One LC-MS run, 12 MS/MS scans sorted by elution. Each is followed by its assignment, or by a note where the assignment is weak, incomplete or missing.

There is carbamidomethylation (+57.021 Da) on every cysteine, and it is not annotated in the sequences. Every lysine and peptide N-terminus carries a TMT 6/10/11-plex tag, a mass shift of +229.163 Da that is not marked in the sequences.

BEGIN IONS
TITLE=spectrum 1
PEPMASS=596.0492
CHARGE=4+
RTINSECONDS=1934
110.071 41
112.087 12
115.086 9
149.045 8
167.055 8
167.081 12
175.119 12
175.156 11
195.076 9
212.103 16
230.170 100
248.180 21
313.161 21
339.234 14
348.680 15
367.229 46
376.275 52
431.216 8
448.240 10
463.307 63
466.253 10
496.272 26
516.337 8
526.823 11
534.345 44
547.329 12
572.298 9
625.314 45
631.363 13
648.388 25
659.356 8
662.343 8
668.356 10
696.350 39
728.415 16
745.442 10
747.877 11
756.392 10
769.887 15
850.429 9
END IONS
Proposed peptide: HEEAPGHRPT[Phospho]TNPNASK, probability 80%; HEEAPGHRPTT[Phospho]NPNASK, probability 15%
The peaks do not settle the modification site.
Neutral mass: 2380.168 Da
Ion assignments under the best match:
- 110.071: imm. H
- 112.087: imm. R-NH3
- 212.103: NP internal
- 230.170: tag ion
- 313.161: b3(2+)
- 339.234: a1
- 348.680: b4(2+)
- 367.229: b1
- 376.275: y1
- 448.240: PGHR internal
- 463.307: y2
- 496.272: b2
- 516.337: y3-H2O
- 534.345: y3
- 572.298: b8(2+)
- 625.314: b3
- 631.363: y4-NH3
- 648.388: y4
- 662.343: b10-H3PO4(2+)
- 668.356: a4
- 696.350: b4
- 728.415: y5-NH3
- 745.442: y5
- 769.887: b12-H3PO4(2+)
- 850.429: b6

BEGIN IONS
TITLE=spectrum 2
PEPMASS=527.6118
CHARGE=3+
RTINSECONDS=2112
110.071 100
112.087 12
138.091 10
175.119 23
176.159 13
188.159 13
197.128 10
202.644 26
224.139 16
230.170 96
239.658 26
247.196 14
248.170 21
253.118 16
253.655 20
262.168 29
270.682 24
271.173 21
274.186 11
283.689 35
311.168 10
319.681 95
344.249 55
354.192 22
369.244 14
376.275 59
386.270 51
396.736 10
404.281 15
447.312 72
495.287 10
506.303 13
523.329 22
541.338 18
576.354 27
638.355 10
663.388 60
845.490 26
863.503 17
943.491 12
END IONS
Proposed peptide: RYNYTT[Phospho]PK, probability 55%; RYNY[Phospho]TTPK, probability 15%; RYNYT[Phospho]TPK, probability 15%
The peaks do not settle the modification site.
Neutral mass: 1579.814 Da
Ion assignments under the best match:
- 112.087: imm. R-NH3
- 230.170: tag ion
- 376.275: y1
- 386.270: b1
- 663.388: b3

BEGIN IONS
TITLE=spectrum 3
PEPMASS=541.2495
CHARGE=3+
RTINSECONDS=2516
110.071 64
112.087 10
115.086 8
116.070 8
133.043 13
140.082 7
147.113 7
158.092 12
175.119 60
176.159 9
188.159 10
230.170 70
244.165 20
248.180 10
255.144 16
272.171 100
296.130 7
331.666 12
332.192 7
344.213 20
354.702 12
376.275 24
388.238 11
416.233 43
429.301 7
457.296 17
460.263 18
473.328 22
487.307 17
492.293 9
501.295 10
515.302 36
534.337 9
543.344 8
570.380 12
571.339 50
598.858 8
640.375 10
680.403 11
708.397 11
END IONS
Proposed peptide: NLNHCIS[Phospho]SDPR, probability 60%; NLNHCISS[Phospho]DPR, probability 35%
The peaks do not settle the modification site.
Neutral mass: 1620.727 Da
Ion assignments under the best match:
- 110.071: imm. H
- 112.087: imm. R-NH3
- 133.043: imm. C(cam)
- 158.092: y1-NH3
- 175.119: y1
- 230.170: tag ion
- 255.144: y2-NH3
- 272.171: y2
- 344.213: b1
- 354.702: b4(2+)
- 429.301: a2
- 457.296: b2
- 543.344: a3
- 571.339: b3
- 680.403: a4
- 708.397: b4

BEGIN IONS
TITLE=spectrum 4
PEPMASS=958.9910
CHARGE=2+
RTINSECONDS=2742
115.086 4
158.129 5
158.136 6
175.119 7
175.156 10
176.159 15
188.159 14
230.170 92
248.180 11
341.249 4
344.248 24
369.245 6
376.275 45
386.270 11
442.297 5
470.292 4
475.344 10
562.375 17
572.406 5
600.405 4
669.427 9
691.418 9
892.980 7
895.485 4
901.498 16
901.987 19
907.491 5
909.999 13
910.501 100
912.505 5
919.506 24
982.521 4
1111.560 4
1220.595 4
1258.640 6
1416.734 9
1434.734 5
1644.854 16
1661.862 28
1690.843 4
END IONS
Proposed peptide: RTLS[Phospho]NESEESVK, probability 85%; RT[Phospho]LSNESEESVK, probability 10%
The peaks do not settle the modification site.
Neutral mass: 1915.967 Da
Order not fixed by the main ion series: T2-L3, S4-E6, S7-E8
Ion assignments under the best match:
- 230.170: tag ion
- 376.275: y1
- 386.270: b1
- 470.292: b2-NH3
- 475.344: y2
- 562.375: y3
- 572.406: a3
- 600.405: b3
- 669.427: b4-H3PO4
- 691.418: y4
- 907.491: y6
- 909.999: precursor-H3PO4(2+)
- 912.505: b6-H3PO4

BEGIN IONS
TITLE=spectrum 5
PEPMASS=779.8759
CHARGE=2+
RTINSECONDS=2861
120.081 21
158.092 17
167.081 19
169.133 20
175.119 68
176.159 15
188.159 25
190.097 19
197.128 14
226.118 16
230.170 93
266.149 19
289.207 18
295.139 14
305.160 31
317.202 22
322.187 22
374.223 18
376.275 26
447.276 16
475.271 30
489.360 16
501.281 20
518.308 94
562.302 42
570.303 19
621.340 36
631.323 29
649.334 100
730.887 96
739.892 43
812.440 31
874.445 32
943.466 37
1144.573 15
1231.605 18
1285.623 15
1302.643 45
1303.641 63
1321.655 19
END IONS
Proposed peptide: SGTSSPQS[Phospho]PVFR, probability 99%
Neutral mass: 1557.737 Da
Order not fixed by the main ion series: P6-Q7, P9-V10
Ion assignments:
- 120.081: imm. F
- 158.092: y1-NH3
- 169.133: PV-CO internal
- 175.119: y1
- 197.128: PV internal
- 226.118: PQ internal
- 230.170: tag ion
- 289.207: a1
- 305.160: y2-NH3
- 317.202: b1
- 322.187: y2
- 374.223: b2
- 447.276: a3
- 475.271: b3
- 501.281: y4-NH3
- 518.308: y4
- 562.302: b4
- 621.340: a5
- 631.323: b5-H2O
- 649.334: b5
- 730.887: precursor-H3PO4(2+)
- 812.440: y7-H3PO4
- 874.445: b7
- 943.466: b8-H3PO4
- 1144.573: y11-H3PO4

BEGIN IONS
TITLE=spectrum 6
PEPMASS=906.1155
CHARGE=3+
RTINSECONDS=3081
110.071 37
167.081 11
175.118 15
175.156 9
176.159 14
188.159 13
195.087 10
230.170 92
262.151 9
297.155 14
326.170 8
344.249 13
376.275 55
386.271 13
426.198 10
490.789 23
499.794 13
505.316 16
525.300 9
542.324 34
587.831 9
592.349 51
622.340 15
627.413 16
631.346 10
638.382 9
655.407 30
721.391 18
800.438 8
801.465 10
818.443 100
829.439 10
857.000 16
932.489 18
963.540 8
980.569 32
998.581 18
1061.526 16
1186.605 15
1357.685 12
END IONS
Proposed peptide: RSS[Phospho]LPLDHGSPAQENPESEK, probability 50%; RS[Phospho]SLPLDHGSPAQENPESEK, probability 25%; RSSLPLDHGS[Phospho]PAQENPESEK, probability 20%
The peaks do not settle the modification site.
Neutral mass: 2715.325 Da
Ion assignments under the best match:
- 110.071: imm. H
- 195.087: HG internal
- 230.170: tag ion
- 297.155: PAQ internal
- 326.170: PLD internal
- 376.275: y1
- 386.271: b1
- 426.198: PAQE internal
- 490.789: b7-H3PO4(2+)
- 505.316: y2
- 542.324: b3-H3PO4
- 587.831: b9-H3PO4(2+)
- 592.349: y3
- 631.346: b10-H3PO4(2+)
- 655.407: b4-H3PO4
- 721.391: y4
- 800.438: y5-H2O
- 818.443: y5
- 932.489: y6
- 980.569: b7-H3PO4
- 1061.526: y7
- 1357.685: y10

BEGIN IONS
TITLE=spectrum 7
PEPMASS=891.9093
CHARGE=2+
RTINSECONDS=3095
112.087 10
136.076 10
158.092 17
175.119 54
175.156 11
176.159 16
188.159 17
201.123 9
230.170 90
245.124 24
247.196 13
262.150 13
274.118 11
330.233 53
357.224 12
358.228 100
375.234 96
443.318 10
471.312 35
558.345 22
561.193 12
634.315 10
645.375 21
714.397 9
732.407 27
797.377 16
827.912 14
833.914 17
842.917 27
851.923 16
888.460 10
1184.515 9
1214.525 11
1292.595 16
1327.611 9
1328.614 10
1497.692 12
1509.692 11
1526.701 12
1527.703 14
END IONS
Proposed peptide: QLSSSSS[Phospho]YSGDISR, probability 65%; QLSSSS[Phospho]SYSGDISR, probability 25%
The peaks do not settle the modification site.
Neutral mass: 1781.804 Da
Ion assignments under the best match:
- 112.087: imm. R-NH3
- 136.076: imm. Y
- 158.092: y1-NH3
- 175.119: y1
- 201.123: LS internal
- 230.170: tag ion
- 245.124: y2-NH3
- 262.150: y2
- 330.233: a1
- 357.224: y3-H2O
- 358.228: b1
- 375.234: y3
- 443.318: a2
- 471.312: b2
- 558.345: b3
- 634.315: y6
- 645.375: b4
- 714.397: b5-H2O
- 732.407: b5
- 797.377: y7
- 842.917: precursor-H3PO4(2+)
- 888.460: b7-H3PO4
- 1214.525: y12-H3PO4
- 1327.611: y13-H3PO4
- 1328.614: y13-H3PO4 13C

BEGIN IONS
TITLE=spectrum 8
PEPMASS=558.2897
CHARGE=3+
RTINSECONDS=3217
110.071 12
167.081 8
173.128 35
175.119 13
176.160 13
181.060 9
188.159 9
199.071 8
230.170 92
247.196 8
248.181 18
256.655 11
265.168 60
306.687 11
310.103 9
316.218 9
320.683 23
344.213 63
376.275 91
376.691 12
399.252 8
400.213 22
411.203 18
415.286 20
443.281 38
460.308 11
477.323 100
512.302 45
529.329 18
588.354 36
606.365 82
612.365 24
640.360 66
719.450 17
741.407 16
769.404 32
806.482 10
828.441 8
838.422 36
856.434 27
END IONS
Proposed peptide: NVS[Phospho]QESLETK, probability 99%
Neutral mass: 1671.847 Da
Order not fixed by the main ion series: S3-E5
Ion assignments:
- 230.170: tag ion
- 316.218: a1
- 344.213: b1
- 376.275: y1
- 415.286: a2
- 443.281: b2
- 477.323: y2
- 512.302: b3-H3PO4
- 588.354: y3-H2O
- 606.365: y3
- 640.360: b4-H3PO4
- 719.450: y4
- 769.404: b5-H3PO4
- 806.482: y5
- 856.434: b6-H3PO4

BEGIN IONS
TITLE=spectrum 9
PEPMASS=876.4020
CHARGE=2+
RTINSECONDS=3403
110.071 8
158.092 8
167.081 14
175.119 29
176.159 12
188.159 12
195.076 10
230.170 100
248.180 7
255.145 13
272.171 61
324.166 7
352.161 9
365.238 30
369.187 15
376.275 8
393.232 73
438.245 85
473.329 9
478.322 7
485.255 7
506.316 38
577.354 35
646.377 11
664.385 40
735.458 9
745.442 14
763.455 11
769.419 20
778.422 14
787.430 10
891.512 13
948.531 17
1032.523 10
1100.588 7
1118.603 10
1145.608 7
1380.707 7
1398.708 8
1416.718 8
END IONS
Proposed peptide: YIASVQGST[Phospho]PS[Phospho]PR, probability 90%; YIASVQGS[Phospho]TPS[Phospho]PR, probability 10%
The peaks do not settle the modification site.
Neutral mass: 1750.789 Da
Order not fixed by the main ion series: S8-S11
Ion assignments under the best match:
- 158.092: y1-NH3
- 175.119: y1
- 230.170: tag ion
- 255.145: y2-NH3
- 272.171: y2
- 365.238: a1
- 393.232: b1
- 438.245: y4-H3PO4
- 478.322: a2
- 506.316: b2
- 577.354: b3
- 646.377: b4-H2O
- 664.385: b4
- 735.458: a5
- 745.442: b5-H2O
- 763.455: b5
- 891.512: b6
- 948.531: b7
- 1118.603: b9-H3PO4

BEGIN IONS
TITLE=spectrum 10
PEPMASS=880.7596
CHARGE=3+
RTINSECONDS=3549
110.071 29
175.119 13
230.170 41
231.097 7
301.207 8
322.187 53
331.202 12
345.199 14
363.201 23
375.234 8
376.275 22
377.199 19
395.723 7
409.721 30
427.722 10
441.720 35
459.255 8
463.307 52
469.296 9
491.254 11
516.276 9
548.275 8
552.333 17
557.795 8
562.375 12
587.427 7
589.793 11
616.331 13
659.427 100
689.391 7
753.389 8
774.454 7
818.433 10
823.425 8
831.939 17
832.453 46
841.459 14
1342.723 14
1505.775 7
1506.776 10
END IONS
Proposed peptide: AVS[Phospho]M[Oxidation]HEVNTEVTENDPVSK, probability 99%
Neutral mass: 2639.257 Da
Order not fixed by the main ion series: V2-N14
Ion assignments:
- 110.071: imm. H
- 230.170: tag ion
- 231.097: TE internal
- 301.207: b1
- 376.275: y1
- 377.199: b5-H3PO4(2+)
- 441.720: b6-H3PO4(2+)
- 463.307: y2
- 469.296: b3-H3PO4
- 491.254: b7-H3PO4(2+)
- 548.275: b8-H3PO4(2+)
- 562.375: y3
- 616.331: b4-H3PO4
- 659.427: y4
- 753.389: b5-H3PO4
- 774.454: y5

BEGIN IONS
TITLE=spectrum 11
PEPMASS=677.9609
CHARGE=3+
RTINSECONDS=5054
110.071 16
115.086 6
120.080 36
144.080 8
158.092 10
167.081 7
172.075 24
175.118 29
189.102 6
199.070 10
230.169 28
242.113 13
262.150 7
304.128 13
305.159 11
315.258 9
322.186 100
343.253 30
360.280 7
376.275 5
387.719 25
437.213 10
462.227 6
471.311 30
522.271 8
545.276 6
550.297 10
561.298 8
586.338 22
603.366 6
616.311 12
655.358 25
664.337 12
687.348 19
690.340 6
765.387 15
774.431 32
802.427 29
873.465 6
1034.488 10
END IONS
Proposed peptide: LQDS[Phospho]FAS[Phospho]ETNLDFR, probability 95%
Neutral mass: 2030.861 Da
Order not fixed by the main ion series: S4-E8
Ion assignments:
- 120.080: imm. F
- 158.092: y1-NH3
- 175.118: y1
- 230.169: tag ion
- 305.159: y2-NH3
- 315.258: a1
- 322.186: y2
- 343.253: b1
- 437.213: y3
- 471.311: b2
- 550.297: y4
- 586.338: b3
- 655.358: b4-H3PO4
- 664.337: y5
- 765.387: y6
- 802.427: b5-H3PO4
- 873.465: b6-H3PO4
- 1034.488: y9-H3PO4

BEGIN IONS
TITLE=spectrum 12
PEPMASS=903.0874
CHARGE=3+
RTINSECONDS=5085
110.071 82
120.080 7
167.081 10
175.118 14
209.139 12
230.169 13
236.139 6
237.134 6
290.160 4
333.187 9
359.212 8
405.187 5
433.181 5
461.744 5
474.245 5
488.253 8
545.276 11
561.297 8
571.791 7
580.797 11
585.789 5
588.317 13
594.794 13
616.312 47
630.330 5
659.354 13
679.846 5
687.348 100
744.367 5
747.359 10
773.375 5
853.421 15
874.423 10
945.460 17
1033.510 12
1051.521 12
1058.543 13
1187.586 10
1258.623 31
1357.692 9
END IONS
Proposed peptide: EEGAAPS[Phospho]PTHVAELATM[Oxidation]EVESAR, probability 80%; EEGAAPSPT[Phospho]HVAELATM[Oxidation]EVESAR, probability 15%
The peaks do not settle the modification site.
Neutral mass: 2706.240 Da
Ion assignments under the best match:
- 110.071: imm. H
- 175.118: y1
- 209.139: HV-CO internal
- 230.169: tag ion
- 237.134: HV internal
- 333.187: y3
- 359.212: b1
- 488.253: b2
- 545.276: b3
- 561.297: y5
- 588.317: a4
- 594.794: b10-H3PO4(2+)
- 616.312: b4
- 659.354: a5
- 679.846: b12-H3PO4(2+)
- 687.348: b5
- 744.367: b13-H3PO4(2+)
- 773.375: y7-CH4SO
- 853.421: b7-H3PO4
- 874.423: y8-CH4SO
- 945.460: y9-CH4SO
- 1051.521: b9-H3PO4
- 1058.543: y10-CH4SO
- 1187.586: y11-CH4SO
- 1258.623: y12-CH4SO
- 1357.692: y13-CH4SO

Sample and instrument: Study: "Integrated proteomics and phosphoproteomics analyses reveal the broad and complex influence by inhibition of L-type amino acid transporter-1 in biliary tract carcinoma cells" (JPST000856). Source species: Homo sapiens. Sample details: strain: KKU-100; material: biliary tract cancer cells; extract: IMAC phosphopeptide enrichment. Enzyme: trypsin. Measurements were performed with Q Exactive as the instrument.